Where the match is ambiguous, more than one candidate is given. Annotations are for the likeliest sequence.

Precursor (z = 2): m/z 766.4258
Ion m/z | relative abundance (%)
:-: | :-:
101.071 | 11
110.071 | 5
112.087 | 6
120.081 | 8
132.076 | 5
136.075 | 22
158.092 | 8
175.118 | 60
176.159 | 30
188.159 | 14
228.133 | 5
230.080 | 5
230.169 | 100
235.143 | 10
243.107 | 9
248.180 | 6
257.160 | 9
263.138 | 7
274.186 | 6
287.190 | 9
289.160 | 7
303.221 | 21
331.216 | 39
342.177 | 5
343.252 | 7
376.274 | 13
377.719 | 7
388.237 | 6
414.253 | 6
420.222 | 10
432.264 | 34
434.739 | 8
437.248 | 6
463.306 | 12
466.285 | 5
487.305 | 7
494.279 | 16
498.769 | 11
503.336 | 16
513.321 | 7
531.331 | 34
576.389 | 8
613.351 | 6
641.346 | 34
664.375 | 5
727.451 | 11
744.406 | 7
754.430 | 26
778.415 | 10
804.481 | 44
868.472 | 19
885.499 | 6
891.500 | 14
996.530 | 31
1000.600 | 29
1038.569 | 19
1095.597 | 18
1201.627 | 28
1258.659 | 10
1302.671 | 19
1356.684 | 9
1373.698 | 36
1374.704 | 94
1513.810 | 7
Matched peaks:
101.071  immonium Q
112.087  immonium R-NH3
120.081  immonium F
136.075  immonium Y
158.092  y1-NH3
175.118  y1
230.169  whole tag
257.160  y2-NH3
274.186  y2
303.221  a1
331.216  b1
342.177  internal-NQV
420.222  y3-NH3
437.248  y3
466.285  a2
494.279  b2
613.351  a3
641.346  b3
664.375  y5
754.430  b4
778.415  y6
868.472  b5
891.500  y7
996.530  b6
1038.569  y8
1095.597  b7
1201.627  y9
1258.659  b8
Shortlist:
* (tmt)-TYFLNQVYVR, 0.99
Elemental formula: C70[13C]4H111N16[15N]O18 | Theoretical neutral mass: 1530.8398 Da | Intensity explained: 50% | Backbone bonds with an ion: 9 of 9 | Species: Nematostella vectensis

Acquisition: Source organism: Nematostella vectensis. Conditions of this sample: material: decellularized mesoglea (extracellular matrix). Cleavage enzyme: trypsin. Measured on Q Exactive.